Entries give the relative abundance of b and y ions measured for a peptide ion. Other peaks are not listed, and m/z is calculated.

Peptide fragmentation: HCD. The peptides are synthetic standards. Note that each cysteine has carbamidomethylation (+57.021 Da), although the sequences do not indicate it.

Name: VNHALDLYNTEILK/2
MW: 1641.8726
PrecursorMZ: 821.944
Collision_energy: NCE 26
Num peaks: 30
147.113 9 y1+
214.119 2 b2+
260.197 15 y2+
351.178 37 b3+
373.281 7 y3+
422.215 34 b4+
502.324 4 y4+
520.762 1 b9++
535.299 19 b5+
571.285 3 b10++
603.371 4 y5+
635.807 8 b11++
650.326 12 b6+
692.349 3 b12++
715.388 100 y12++
717.414 10 y6+
763.410 12 b7+
772.409 22 y13++
880.477 16 y7+
926.473 8 b8+
993.562 16 y8+
1040.516 3 b9+
1108.589 36 y9+
1141.564 2 b10+
1221.672 51 y10+
1270.606 10 b11+
1292.710 39 y11+
1383.690 10 b12+
1429.769 4 y12+
1496.774 5 b13+

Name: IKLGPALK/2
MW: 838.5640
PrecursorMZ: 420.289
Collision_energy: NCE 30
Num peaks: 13
147.113 18 y1+
242.186 20 b2+
260.197 15 y2+
331.234 1 y3+
355.270 6 b3+
363.747 31 y7++
412.292 1 b4+
428.287 19 y4+
485.308 40 y5+
580.382 11 b6+
598.392 100 y6+
693.466 2 b7+
726.487 22 y7+

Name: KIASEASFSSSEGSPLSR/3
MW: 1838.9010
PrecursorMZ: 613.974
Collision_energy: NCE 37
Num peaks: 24
175.119 24 y1+
236.648 13 y4++
242.186 4 b2+
262.151 9 y2+
280.164 3 y5++
313.223 5 b3+
344.187 3 b7++
375.235 9 y3+
400.255 3 b4+
417.721 2 b8++
461.237 2 b9++
472.288 51 y4+
529.298 9 b5+
559.320 20 y5+
600.335 14 b6+
616.341 100 y6+
687.367 30 b7+
745.384 30 y7+
832.416 27 y8+
834.436 16 b8+
919.448 15 y9+
921.468 6 b9+
1006.480 11 y10+
1008.500 3 b10+

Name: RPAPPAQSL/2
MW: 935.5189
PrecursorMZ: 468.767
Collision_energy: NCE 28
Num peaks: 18
132.102 20 y1+
211.629 13 b4++
219.134 67 y2+
254.161 24 b2+
260.156 21 b5++
295.674 13 b6++
325.198 29 b3+
347.193 4 y3+
359.703 16 b7++
403.219 22 b8++
422.251 15 b4+
515.282 2 y5+
519.304 1 b5+
590.341 84 b6+
612.335 11 y6+
683.372 2 y7+
718.399 100 b7+
805.432 17 b8+

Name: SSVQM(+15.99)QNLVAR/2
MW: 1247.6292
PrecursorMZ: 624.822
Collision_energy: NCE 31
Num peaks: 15
175.071 25 b2+
175.119 66 y1+
246.156 80 y2+
274.140 15 b3+
345.224 57 y3+
402.198 15 b4+
424.226 15 y7++
458.309 22 y4+
488.256 41 y8++
537.790 24 y9++
572.352 45 y5+
581.306 37 y10++
700.410 60 y6+
847.445 100 y7+
975.504 69 y8+

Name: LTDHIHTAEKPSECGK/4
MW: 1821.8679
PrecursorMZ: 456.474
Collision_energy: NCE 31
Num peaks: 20
147.113 13 y1+
204.134 11 y2+
215.139 11 b2+
339.150 32 y6++
359.188 8 b6++
364.165 23 y3+
403.197 9 y7++
415.196 7 y11+++
452.891 7 y12+++
467.225 15 b4+
498.577 29 y13+++
503.237 10 y9++
536.919 43 y14+++
553.761 22 y10++
570.602 100 y15+++
580.240 10 y5+
622.290 28 y11++
677.292 87 y6+
678.832 14 y12++
805.387 10 y7+